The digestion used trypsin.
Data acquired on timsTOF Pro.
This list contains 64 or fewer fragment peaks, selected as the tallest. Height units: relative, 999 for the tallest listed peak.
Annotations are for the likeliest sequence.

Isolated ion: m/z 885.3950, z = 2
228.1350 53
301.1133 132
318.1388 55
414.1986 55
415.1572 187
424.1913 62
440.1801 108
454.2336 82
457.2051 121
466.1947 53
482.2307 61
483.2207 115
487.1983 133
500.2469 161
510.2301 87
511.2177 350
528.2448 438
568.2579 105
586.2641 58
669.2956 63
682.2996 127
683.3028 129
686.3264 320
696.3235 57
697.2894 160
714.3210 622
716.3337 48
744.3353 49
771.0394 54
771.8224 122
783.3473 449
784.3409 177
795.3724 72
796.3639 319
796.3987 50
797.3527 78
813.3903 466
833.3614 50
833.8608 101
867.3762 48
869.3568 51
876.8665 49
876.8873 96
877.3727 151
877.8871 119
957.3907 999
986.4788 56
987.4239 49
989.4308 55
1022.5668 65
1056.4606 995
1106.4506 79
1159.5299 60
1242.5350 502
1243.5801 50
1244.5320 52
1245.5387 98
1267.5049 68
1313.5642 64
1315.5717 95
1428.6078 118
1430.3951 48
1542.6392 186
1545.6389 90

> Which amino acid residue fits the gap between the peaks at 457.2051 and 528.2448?
The gap is 71.0397, which matches alanine (A), residue mass 71.0371.

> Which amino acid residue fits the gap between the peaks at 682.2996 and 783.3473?
The distance between the peaks is 101.0477, which fits the residue mass of threonine (T), 101.0477.

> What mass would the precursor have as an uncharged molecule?
First m/z − 1.00728, then × 2: 1768.775 Da.

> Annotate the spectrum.
568.2579 y4+ | 682.2996 y5+ | 783.3473 y6+ | 957.3907 y7+ | 1056.4606 y8+ | 1242.5350 y9+ | 1313.5642 y10+ | 1428.6078 y11+ | 1542.6392 y12+ | 771.8224 y12++ | 228.1350 b2+ | 457.2051 b4+ | 528.2448 b5+ | 714.3210 b6+ | 813.3903 b7+ | 987.4239 b8+ | 440.1801 b4-NH3+ | 510.2301 b5-H2O+ | 511.2177 b5-NH3+ | 697.2894 b6-NH3+ | 795.3724 b7-H2O+ | 796.3639 b7-NH3+ | 500.2469 a5+ | 686.3264 a6+ | 876.8873 precursor-NH3++ | 301.1133 internal NDA | 414.1986 internal INDA

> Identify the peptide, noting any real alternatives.
1. NINDAWVC[Propionamide]TNDMFR, 99%

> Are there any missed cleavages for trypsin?
None.